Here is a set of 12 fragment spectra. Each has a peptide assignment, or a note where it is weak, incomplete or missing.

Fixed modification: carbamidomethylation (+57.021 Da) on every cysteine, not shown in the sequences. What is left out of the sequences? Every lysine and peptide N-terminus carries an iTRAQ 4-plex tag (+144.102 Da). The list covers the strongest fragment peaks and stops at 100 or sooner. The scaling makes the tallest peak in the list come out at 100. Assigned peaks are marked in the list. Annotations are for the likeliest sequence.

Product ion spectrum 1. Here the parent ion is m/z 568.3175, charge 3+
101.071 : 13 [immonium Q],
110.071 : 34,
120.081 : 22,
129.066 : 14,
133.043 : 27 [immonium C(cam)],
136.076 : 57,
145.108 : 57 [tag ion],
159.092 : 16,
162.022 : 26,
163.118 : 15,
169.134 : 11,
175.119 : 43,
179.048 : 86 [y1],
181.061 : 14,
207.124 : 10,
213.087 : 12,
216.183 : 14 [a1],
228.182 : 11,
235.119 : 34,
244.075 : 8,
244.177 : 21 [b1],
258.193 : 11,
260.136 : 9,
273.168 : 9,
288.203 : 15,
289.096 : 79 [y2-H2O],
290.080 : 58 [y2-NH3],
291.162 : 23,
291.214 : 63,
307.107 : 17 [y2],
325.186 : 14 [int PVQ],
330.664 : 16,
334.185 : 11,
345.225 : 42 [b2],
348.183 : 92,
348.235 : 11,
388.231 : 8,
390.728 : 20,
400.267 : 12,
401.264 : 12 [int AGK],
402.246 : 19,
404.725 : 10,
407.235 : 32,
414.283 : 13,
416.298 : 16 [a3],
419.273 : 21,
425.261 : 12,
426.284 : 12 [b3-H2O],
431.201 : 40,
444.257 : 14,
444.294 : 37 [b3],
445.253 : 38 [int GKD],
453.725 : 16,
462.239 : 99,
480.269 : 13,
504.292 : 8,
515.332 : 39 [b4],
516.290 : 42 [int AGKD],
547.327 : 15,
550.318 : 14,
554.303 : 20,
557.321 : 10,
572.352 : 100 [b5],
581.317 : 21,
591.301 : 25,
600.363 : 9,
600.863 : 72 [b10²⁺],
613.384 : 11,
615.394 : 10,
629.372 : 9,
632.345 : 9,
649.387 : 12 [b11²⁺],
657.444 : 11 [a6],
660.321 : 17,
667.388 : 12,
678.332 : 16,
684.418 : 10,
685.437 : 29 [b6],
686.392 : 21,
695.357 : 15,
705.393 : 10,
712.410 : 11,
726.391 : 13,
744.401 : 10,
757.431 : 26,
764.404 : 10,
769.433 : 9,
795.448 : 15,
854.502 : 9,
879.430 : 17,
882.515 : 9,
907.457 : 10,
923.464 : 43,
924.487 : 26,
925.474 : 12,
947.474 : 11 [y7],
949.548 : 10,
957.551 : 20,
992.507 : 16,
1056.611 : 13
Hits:
1) VTVAGLAGKDPVQC (prob. 0.99)
Bond coverage: 11 of 13; Observed mass: 1701.931 Da

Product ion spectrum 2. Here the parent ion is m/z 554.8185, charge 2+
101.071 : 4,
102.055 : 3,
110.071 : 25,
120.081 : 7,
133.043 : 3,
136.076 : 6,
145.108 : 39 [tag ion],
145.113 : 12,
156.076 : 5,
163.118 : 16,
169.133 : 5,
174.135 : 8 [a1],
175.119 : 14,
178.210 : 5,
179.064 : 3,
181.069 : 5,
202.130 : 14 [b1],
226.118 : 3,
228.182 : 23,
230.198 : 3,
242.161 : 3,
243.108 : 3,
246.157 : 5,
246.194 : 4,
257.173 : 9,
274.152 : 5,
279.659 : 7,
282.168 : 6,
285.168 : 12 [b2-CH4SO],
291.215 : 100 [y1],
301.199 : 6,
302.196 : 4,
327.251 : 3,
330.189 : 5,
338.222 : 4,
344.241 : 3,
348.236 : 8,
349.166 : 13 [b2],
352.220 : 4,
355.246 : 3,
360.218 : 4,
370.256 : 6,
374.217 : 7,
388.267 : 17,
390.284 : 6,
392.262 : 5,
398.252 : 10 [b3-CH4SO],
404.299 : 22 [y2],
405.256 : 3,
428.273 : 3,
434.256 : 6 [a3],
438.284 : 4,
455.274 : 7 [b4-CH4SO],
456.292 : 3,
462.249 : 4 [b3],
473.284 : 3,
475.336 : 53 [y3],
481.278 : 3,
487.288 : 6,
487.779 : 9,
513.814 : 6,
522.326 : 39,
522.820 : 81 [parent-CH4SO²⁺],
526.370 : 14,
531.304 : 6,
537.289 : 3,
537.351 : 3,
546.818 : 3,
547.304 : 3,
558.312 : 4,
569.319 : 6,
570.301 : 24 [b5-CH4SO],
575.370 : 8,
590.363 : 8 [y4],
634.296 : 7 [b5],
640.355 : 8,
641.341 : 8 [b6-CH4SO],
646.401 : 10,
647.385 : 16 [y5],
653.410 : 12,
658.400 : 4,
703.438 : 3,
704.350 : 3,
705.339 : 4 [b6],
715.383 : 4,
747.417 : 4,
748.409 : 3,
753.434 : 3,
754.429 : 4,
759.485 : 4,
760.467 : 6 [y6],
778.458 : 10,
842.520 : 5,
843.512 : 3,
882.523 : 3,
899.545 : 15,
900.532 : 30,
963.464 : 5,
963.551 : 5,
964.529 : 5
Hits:
1) GM[+15.9949]LGN[+0.9840]AIK (prob. 0.99)
Bond coverage: 7 of 7; Observed mass: 1107.622 Da

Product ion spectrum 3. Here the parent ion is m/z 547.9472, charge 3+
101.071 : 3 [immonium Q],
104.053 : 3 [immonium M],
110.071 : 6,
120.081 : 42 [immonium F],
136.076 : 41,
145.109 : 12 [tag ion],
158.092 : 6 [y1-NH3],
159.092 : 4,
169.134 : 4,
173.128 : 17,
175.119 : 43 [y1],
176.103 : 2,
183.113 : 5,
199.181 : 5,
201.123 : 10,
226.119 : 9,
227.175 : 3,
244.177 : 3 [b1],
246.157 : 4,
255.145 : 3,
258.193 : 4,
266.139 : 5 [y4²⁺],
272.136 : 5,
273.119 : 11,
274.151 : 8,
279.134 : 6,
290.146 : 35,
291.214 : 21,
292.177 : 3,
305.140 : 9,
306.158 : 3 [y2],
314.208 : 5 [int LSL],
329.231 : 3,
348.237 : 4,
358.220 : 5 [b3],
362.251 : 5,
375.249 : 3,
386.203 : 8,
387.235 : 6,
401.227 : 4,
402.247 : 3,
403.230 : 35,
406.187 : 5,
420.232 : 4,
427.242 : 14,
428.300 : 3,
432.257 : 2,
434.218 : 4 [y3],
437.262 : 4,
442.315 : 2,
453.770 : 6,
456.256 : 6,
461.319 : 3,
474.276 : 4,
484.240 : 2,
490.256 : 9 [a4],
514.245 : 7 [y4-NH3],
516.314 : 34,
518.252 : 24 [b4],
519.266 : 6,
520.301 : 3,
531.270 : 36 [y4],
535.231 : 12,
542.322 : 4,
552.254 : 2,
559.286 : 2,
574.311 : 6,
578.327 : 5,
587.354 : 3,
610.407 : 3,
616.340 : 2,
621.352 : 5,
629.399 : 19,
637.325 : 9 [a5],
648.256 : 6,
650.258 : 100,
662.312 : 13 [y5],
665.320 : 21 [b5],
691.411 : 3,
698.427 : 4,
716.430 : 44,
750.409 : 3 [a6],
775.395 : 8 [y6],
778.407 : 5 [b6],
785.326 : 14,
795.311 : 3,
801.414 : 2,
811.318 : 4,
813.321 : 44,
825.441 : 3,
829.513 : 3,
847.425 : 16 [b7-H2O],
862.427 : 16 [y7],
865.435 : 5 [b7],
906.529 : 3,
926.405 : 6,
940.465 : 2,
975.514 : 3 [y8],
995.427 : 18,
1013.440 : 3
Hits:
1) VGGCFLSLMPQMR isolated at M+2 (prob. 0.99)
Bond coverage: 11 of 12; Observed mass: 1640.820 Da (M+2 peak)

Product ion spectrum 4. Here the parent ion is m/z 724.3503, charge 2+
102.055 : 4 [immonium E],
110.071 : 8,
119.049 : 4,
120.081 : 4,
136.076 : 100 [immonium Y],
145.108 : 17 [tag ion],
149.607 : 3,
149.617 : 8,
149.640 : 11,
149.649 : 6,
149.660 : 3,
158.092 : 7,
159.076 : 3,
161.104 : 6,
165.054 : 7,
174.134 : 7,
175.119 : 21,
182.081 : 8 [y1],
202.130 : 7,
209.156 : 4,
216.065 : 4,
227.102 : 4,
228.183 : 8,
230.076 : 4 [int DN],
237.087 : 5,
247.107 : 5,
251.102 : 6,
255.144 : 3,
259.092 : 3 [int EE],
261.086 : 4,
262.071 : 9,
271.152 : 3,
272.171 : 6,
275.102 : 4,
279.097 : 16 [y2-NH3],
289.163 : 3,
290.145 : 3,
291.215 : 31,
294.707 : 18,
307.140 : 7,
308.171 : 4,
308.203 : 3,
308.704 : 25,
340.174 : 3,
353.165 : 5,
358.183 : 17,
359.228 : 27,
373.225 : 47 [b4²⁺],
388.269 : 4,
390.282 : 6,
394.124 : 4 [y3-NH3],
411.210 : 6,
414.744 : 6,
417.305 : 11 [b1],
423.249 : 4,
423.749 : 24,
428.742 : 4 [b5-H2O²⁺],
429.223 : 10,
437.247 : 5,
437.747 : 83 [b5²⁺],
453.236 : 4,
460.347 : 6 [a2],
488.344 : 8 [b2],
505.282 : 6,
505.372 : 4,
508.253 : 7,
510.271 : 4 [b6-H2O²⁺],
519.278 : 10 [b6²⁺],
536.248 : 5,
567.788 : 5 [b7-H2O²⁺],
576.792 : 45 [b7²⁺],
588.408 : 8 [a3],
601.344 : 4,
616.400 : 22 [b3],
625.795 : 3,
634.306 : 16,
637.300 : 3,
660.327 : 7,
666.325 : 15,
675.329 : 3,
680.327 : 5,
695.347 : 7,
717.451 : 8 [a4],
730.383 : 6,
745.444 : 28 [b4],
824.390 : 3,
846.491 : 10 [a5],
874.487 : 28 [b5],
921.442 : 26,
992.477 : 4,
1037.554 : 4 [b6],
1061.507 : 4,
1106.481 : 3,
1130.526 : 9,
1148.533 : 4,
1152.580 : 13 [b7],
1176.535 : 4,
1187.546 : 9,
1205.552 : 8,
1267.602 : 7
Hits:
1) KAQEEYDNY (prob. 0.99)
Bond coverage: 8 of 8; Observed mass: 1446.686 Da

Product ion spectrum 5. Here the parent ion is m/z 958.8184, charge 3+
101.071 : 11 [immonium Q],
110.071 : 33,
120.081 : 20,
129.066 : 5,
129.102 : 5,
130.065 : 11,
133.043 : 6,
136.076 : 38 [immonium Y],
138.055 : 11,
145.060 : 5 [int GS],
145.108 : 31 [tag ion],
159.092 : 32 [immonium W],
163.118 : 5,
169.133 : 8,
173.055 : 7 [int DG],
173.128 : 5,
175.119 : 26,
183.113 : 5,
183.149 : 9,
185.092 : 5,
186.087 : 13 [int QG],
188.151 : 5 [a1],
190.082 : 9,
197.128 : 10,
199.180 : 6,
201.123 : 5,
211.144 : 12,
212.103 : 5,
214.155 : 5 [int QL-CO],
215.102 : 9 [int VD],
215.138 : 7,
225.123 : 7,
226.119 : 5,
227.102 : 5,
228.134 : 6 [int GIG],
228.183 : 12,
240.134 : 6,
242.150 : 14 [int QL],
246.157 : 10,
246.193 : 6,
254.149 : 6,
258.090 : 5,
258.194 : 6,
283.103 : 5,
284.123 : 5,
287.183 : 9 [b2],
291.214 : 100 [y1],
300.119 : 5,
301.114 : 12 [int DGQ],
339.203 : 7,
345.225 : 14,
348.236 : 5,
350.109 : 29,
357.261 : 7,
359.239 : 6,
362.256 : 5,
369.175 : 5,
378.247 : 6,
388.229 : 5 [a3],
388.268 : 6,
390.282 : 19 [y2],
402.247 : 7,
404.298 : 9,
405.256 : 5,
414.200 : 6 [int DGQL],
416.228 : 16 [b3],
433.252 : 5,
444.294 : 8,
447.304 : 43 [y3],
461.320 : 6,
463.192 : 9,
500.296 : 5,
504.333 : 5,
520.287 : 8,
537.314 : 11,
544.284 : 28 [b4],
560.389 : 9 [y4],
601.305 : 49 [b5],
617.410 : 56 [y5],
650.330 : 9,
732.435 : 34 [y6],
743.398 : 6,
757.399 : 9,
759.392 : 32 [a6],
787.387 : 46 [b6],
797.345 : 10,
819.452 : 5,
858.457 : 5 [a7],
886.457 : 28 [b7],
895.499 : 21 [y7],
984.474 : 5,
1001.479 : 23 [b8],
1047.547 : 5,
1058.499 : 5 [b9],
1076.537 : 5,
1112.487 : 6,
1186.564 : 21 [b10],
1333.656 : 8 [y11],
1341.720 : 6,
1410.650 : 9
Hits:
1) AAEQGWVDGQLQLGSMYYN[+0.9840]GIGVK isolated at M+1 (prob. 0.90)
Bond coverage: 17 of 23; Observed mass: 2873.433 Da (M+1 peak)

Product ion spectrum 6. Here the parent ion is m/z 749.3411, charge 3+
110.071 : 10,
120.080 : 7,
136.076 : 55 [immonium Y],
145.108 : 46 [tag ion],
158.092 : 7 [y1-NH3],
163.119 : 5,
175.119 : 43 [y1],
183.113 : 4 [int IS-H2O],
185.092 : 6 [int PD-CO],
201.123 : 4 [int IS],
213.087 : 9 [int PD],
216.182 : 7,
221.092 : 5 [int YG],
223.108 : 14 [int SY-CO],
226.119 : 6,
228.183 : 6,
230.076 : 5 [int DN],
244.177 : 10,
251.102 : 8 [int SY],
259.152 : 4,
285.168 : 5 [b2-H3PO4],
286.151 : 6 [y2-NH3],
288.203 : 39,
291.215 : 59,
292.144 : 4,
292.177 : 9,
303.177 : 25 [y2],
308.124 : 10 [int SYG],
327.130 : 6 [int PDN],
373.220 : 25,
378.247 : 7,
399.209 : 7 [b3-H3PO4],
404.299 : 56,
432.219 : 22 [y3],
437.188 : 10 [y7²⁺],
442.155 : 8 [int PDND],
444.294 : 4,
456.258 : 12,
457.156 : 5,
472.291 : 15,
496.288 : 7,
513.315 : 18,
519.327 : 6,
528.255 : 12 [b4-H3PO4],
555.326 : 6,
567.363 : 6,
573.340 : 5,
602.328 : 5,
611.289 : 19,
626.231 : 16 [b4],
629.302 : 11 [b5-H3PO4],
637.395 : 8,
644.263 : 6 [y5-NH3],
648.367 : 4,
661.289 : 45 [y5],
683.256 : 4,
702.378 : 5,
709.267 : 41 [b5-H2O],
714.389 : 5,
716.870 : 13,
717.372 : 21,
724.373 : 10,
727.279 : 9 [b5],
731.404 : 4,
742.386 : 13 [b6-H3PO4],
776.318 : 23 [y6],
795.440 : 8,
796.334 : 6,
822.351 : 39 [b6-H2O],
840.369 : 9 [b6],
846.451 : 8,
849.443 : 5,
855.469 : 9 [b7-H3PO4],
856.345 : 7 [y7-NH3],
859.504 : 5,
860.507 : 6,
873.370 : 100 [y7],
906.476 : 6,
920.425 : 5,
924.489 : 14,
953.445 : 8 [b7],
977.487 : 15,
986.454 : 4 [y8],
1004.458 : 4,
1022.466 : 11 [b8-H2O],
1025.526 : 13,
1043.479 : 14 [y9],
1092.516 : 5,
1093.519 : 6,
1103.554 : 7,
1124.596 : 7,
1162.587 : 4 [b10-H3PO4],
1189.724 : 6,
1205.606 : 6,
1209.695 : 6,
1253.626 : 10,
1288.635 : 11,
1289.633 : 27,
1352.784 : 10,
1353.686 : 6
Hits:
1) AS[+79.9663]NETLISYGIPDNDEQR (prob. 0.98)
Bond coverage: 12 of 17; Observed mass: 2245.001 Da

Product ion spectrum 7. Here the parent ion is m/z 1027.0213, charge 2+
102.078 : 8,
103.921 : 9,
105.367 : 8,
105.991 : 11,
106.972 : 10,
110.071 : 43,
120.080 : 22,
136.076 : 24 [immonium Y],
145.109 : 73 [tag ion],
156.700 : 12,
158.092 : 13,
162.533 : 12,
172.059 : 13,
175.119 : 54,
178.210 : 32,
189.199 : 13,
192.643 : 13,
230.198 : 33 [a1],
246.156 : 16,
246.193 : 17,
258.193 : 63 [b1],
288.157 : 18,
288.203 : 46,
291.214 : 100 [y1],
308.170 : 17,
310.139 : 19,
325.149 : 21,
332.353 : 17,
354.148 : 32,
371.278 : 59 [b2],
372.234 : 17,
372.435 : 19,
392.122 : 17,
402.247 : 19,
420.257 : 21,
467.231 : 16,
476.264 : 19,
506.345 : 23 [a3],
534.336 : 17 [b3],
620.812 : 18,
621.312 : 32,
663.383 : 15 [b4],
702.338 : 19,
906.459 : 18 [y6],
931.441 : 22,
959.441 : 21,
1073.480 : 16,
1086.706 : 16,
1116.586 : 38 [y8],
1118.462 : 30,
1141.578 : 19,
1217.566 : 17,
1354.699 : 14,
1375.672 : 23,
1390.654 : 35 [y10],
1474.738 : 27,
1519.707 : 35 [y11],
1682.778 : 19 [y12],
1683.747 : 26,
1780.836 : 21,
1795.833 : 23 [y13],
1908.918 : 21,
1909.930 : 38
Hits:
1) LLYECNPIAYVMEK with a sodium ion in place of a proton (+21.982 Da); the site is not settled (prob. 0.90)
Observed mass: 2052.028 Da

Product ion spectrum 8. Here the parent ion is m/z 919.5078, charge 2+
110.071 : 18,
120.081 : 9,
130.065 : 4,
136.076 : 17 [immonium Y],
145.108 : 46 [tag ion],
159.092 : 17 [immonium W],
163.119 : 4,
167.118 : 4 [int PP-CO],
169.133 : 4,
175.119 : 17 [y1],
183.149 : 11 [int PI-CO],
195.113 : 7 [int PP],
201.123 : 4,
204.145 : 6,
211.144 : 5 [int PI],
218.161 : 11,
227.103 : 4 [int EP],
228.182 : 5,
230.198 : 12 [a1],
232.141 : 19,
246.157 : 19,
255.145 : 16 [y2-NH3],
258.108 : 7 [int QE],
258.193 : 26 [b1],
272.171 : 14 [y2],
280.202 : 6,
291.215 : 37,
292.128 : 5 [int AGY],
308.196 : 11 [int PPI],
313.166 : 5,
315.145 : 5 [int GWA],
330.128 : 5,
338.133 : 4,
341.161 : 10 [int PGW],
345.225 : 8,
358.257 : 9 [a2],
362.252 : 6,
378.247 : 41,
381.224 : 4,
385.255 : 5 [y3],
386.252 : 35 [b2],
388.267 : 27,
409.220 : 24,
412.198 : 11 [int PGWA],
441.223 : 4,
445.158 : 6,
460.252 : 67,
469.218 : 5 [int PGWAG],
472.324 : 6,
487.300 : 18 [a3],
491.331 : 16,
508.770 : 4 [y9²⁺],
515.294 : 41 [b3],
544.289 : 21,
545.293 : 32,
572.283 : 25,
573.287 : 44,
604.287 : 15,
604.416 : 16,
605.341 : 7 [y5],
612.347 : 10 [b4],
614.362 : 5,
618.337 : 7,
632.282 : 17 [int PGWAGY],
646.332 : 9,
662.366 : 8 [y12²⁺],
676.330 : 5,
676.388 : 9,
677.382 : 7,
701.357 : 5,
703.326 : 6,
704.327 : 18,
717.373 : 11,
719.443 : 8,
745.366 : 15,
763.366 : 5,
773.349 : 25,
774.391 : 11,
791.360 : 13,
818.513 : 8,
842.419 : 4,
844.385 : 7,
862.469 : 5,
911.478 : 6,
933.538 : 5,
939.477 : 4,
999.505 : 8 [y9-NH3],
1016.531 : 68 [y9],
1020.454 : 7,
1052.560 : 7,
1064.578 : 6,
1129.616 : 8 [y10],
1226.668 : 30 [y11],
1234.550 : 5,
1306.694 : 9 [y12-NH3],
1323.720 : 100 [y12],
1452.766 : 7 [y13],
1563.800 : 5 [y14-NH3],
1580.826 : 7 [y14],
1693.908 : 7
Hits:
1) LQEPPIPGWAGYLPR (prob. 0.99)
Bond coverage: 10 of 14; Observed mass: 1837.001 Da

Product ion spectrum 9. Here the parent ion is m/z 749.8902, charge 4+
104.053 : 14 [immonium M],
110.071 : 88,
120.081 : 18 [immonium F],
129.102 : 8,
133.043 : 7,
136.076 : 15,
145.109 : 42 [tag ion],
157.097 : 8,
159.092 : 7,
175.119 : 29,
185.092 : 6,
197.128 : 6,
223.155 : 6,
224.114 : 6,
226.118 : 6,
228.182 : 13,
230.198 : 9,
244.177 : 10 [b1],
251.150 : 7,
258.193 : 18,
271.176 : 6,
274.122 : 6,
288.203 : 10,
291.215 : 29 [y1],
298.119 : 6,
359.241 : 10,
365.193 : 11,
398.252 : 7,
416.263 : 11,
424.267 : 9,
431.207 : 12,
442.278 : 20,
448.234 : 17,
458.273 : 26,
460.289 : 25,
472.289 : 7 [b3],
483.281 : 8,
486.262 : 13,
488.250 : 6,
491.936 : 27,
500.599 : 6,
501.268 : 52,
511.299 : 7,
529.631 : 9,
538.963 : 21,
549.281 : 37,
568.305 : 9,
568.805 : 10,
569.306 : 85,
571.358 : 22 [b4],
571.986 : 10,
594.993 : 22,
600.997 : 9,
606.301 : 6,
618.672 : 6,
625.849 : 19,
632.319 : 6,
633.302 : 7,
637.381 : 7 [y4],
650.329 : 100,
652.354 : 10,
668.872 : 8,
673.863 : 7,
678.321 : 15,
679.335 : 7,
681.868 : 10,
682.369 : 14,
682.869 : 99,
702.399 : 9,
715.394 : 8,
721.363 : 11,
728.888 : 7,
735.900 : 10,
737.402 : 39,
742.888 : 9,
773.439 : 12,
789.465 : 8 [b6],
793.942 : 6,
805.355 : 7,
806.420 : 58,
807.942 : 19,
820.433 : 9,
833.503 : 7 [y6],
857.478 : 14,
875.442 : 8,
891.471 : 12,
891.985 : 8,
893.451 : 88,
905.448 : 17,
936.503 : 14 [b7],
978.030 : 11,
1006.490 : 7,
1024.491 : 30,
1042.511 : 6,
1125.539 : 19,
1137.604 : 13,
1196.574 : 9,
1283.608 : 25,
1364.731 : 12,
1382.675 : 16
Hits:
1) VIDVFAM[+15.9949]PQ[+0.9840]SGTGVSVEAVDPVFQAK (prob. 0.35)
2) VIDVFAM[+15.9949]PQSGTGVSVEAVDPVFQAK isolated at M+1 (prob. 0.10)
Observed mass: 2995.532 Da

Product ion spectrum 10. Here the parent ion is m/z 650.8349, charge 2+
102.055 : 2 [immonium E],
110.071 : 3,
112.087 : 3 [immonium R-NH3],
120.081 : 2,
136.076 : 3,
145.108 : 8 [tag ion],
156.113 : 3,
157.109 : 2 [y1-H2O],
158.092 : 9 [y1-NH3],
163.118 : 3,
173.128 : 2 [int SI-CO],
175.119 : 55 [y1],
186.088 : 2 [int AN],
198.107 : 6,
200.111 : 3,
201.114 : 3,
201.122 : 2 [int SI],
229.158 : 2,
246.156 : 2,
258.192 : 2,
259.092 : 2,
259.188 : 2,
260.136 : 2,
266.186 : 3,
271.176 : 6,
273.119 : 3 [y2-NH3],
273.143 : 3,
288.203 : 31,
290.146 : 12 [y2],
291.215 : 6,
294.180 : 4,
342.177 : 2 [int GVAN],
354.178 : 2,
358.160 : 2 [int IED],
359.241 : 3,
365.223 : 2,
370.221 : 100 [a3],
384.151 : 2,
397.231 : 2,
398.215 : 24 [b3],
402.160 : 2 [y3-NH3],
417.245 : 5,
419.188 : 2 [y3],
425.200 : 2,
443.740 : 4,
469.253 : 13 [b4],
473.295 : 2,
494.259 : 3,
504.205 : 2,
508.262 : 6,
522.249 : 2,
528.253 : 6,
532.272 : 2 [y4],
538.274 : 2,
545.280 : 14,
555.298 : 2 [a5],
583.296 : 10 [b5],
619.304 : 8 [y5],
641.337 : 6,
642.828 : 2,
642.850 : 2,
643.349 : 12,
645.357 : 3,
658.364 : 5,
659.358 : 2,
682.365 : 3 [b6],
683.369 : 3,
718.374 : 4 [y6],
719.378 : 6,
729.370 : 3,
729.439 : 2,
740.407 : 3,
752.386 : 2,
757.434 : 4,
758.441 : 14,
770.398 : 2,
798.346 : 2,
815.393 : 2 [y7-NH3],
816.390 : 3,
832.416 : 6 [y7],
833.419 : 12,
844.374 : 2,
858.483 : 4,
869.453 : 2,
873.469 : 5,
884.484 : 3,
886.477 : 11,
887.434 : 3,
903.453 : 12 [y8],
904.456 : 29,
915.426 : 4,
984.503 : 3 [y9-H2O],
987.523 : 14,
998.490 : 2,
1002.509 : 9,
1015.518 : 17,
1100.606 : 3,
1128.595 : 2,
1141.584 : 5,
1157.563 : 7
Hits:
1) D[-18.0106]GVANVSIEDR (prob. 0.60)
Observed mass: 1299.655 Da

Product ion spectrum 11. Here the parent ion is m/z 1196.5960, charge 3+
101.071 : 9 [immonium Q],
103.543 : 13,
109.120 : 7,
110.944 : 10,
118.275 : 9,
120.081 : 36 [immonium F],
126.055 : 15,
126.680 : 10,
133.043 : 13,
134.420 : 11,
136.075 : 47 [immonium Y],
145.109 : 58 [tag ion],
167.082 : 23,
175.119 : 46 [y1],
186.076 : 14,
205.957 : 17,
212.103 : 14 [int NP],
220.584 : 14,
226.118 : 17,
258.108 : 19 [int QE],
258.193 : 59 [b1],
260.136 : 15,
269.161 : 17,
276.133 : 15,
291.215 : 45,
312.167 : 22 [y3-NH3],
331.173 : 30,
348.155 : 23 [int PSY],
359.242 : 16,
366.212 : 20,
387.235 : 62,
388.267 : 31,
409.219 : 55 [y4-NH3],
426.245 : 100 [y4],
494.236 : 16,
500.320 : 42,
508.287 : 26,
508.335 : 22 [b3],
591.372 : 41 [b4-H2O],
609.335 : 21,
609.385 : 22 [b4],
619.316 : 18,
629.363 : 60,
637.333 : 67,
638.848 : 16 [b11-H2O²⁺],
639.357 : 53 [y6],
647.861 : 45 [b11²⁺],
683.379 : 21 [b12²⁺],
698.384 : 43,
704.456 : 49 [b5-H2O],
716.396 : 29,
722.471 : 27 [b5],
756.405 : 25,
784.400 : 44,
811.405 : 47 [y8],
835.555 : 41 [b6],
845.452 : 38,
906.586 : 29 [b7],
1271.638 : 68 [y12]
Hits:
1) ILHTLLASGEDALDFTQESEPSYIGDVNPPGR isolated at M+2 (prob. 0.70)
2) ILHTLLASGEDALDFTQ[+0.9840]ESEPSYIGDVNPPGR isolated at M+1 (prob. 0.20)
Observed mass: 3586.766 Da (M+2 peak)

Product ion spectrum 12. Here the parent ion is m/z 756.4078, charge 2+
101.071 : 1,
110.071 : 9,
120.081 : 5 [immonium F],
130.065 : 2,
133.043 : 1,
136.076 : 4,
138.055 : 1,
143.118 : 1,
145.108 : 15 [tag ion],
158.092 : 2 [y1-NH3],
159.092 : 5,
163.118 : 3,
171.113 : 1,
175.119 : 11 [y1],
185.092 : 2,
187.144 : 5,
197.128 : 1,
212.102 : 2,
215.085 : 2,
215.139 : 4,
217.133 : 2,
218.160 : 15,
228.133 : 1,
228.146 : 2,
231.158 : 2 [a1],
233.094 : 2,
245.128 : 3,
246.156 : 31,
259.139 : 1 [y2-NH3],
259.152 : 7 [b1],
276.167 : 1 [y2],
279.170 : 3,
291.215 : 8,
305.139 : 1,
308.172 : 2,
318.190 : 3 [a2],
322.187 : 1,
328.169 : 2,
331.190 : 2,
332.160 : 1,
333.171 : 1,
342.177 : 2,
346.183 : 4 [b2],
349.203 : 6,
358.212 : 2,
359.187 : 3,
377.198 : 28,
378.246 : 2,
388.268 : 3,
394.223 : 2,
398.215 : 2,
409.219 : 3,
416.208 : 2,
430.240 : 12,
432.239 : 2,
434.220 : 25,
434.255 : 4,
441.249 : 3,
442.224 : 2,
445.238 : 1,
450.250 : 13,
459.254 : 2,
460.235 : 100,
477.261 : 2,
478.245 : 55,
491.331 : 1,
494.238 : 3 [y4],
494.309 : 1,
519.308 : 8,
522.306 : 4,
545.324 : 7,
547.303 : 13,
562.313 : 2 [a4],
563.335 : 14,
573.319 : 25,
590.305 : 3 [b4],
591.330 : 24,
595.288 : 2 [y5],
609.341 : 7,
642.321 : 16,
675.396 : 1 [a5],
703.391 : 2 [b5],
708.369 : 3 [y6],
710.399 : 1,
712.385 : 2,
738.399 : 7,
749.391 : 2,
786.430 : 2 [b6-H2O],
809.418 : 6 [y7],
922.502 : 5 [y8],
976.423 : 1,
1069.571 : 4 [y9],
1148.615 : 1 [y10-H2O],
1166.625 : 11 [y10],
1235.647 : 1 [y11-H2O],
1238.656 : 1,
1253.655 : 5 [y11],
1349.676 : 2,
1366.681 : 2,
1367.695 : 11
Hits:
1) NSPFLTITSMTR (prob. 0.90)
Bond coverage: 10 of 11; Observed mass: 1510.801 Da

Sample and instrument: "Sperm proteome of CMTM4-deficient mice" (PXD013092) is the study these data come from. The biological source of the sample is Mus musculus. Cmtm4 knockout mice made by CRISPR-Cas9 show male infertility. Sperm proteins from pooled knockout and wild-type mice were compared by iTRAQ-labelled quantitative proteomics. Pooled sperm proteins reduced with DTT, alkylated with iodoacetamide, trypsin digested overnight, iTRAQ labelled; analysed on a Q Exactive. Enzyme: trypsin. MS instrument: Q Exactive.